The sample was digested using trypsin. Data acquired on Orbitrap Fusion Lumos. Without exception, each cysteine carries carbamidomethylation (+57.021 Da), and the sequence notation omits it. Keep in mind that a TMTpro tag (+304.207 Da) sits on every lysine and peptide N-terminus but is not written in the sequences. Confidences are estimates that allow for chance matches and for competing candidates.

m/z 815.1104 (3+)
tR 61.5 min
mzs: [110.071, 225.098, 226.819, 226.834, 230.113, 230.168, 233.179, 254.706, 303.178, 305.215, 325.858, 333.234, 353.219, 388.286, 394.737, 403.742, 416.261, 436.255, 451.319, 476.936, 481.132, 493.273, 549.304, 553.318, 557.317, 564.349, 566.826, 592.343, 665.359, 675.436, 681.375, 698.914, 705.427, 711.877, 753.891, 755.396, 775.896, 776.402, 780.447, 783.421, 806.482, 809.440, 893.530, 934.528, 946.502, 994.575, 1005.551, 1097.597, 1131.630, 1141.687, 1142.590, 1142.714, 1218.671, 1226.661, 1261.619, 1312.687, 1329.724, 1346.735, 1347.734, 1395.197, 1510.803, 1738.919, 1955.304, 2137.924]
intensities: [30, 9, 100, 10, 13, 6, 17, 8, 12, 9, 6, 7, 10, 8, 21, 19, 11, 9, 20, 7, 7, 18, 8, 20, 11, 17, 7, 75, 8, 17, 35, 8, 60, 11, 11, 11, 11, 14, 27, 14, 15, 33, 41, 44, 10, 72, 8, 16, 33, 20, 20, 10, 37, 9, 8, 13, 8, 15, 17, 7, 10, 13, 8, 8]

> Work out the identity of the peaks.
110.071 [imm H], 225.098 [int(SH)], 230.113 [int(TQ)], 303.178 [y2], 305.215 [whole tag], 416.261 [y3], 436.255 [b1], 493.273 [b2], 553.318 [y4], 557.317 [y9-18^2+], 564.349 [a3], 592.343 [b3], 665.359 [y11-17^2+], 681.375 [y5], 705.427 [b4], 755.396 [y12^2+], 775.896 [b11^2+], 776.402 [b11^2+ iso1], 780.447 [y6], 806.482 [b5], 809.440 [p-17^3+], 893.530 [y7], 934.528 [b6], 994.575 [y8], 1097.597 [b7], 1131.630 [y9], 1218.671 [y10], 1312.687 [b9], 1346.735 [y11], 1347.734 [y11 iso1], 1738.919 [y14]

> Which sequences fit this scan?
1) MGVITQYQSHTLVQHIQR (99%)

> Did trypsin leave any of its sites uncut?
Zero missed sites.

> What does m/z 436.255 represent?
m/z 436.255: b1, the first residue (M), charge 1+.